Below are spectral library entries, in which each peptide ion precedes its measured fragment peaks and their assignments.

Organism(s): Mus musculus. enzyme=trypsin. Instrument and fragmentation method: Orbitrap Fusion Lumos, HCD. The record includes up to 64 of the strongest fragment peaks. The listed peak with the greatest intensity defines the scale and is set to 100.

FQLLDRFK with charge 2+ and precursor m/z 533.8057
120.081 (75) Imm-F
129.102 (38) y1-H2O
136.075 (24)
144.065 (23)
147.112 (19) y1
165.102 (25)
169.134 (13)
171.112 (20)
173.129 (85)
175.119 (27)
178.267 (40)
183.149 (15)
189.087 (39)
197.126 (14)
199.107 (14)
200.140 (14)
201.122 (27)
217.081 (38)
221.128 (94)
233.165 (36)
235.106 (25)
244.166 (12)
253.176 (18)
254.161 (23)
261.158 (12)
276.134 (43) b2
282.181 (12)
369.187 (73)
385.569 (11)
389.220 (12) b3
451.760 (12) y7-NH3(2+)
452.034 (17)
515.274 (25)
516.258 (55)
516.785 (13)
524.776 (12)
525.277 (13)
525.774 (20)
565.307 (14) y4
577.847 (71)
578.341 (22)
581.285 (16)
587.832 (14)
590.302 (16)
595.303 (29)
612.378 (24)
633.309 (22)
633.810 (67)
663.382 (12)
676.900 (19)
678.390 (36) y5
680.344 (12)
681.345 (14)
690.822 (21)
691.323 (100)
745.425 (66)
791.479 (84) y6
821.424 (13)
866.419 (73)
876.467 (20)
880.437 (22)
881.427 (14)
920.479 (13)
944.547 (22)
Est. probability: 95%

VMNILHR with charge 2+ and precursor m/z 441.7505
120.081 (7)
129.102 (18)
130.086 (4)
136.075 (3)
147.112 (6)
155.118 (40)
169.133 (3)
175.119 (27) y1
178.266 (7)
185.164 (4)
189.984 (6)
200.139 (8) int. NI-CO
203.121 (65) a2
204.000 (5)
210.026 (11)
212.102 (4)
214.119 (3)
220.927 (20)
223.109 (4)
228.135 (5) int. NI
230.059 (5)
231.116 (14) b2
246.091 (10) int. MN
247.971 (7)
249.988 (85)
251.148 (4) int. LH
264.952 (6)
267.998 (48)
273.988 (24)
277.980 (6)
280.947 (3)
281.959 (9)
295.151 (5) y2-NH3
299.970 (6)
312.177 (15) y2
321.975 (16)
326.698 (5) y5(2+)
339.965 (6)
341.981 (7)
345.160 (14) b3
349.986 (25)
359.176 (3) int. MNI
367.004 (4)
392.217 (14) y6(2+)
423.968 (8)
425.262 (34) y3
499.290 (3)
519.238 (5)
538.345 (24) y4
539.336 (11)
555.293 (5)
588.790 (3)
617.369 (4)
635.359 (10) y5-NH3
639.318 (3)
652.389 (100) y5
663.364 (6)
665.352 (6)
668.373 (6)
766.392 (3)
767.406 (4)
772.421 (3)
783.429 (36) y6
794.403 (10)
Est. probability: 99%